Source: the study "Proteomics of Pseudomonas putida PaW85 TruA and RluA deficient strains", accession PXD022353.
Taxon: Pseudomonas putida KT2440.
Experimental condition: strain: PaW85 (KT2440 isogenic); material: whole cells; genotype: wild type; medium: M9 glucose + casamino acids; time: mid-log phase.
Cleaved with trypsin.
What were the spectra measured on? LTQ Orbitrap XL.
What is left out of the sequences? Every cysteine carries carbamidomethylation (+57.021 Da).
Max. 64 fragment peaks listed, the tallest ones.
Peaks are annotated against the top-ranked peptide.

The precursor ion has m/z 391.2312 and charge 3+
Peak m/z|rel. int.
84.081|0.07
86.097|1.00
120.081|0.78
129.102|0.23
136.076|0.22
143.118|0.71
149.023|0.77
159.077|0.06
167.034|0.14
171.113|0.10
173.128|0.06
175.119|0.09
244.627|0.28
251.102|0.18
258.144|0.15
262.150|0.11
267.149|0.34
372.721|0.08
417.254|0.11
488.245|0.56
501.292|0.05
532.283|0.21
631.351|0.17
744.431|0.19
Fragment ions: imm K-NH3 84.081, imm L/I 86.097, y1-H2O 129.102, a2 143.118, b2 171.113, TGV internal 258.144, y6^2+ 372.721, y3 417.254, y9^2+ 501.292, y4 532.283, y5 631.351, y6 744.431
Suggested sequence: GLTGVLVDNRK
Conf.: high
Monoisotopic mass: 1170.6721 Da; Intensity explained: 46%; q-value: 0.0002; Observed mass: 1170.672 Da; Residues whose order the peaks leave open: G1-L2, T3-V5, N9-K11